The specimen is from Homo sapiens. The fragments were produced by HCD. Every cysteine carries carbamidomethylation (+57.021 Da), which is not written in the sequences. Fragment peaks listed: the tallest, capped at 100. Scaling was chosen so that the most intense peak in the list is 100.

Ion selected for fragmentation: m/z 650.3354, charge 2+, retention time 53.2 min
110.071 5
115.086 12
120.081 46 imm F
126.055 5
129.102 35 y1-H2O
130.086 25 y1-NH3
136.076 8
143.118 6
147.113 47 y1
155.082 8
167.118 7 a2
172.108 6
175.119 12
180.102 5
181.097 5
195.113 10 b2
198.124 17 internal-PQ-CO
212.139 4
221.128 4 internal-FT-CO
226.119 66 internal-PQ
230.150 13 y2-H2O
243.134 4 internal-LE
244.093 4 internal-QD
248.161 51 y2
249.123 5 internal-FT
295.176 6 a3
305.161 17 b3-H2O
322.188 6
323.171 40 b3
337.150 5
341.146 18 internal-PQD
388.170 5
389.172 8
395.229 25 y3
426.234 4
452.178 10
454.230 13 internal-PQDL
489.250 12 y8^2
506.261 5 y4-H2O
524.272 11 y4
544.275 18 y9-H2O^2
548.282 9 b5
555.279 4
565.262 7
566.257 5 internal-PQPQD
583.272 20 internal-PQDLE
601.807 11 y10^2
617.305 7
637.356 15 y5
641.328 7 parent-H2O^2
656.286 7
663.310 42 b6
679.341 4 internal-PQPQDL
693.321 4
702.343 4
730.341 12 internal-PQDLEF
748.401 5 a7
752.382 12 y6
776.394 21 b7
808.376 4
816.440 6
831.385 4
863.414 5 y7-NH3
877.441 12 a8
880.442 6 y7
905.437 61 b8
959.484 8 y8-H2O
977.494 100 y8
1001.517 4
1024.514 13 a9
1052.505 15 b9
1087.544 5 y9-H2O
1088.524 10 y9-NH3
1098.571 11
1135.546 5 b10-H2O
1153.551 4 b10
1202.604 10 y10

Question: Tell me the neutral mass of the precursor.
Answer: That works out to 1298.656 Da: (m/z − 1.00728) × 2.

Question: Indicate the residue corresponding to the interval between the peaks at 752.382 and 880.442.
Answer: Delta = 128.060; match: glutamine (Q) (residue mass 128.059).

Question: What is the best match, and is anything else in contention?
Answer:
1. PPQPQDLEFTK: very strong

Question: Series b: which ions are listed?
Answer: b2, b3, b5, b6, b7, b8, b9 and b10.

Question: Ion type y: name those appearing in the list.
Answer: y1, y2, y3, y4, y5, y6, y7, y8 and y10.

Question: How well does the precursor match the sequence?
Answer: The error is +4.3 ppm, given a calculated m/z of 650.3326.

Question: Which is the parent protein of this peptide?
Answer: Cytochrome b-c1 complex subunit 2, mitochondrial (UQCRC2, P22695), residues 32 to 42.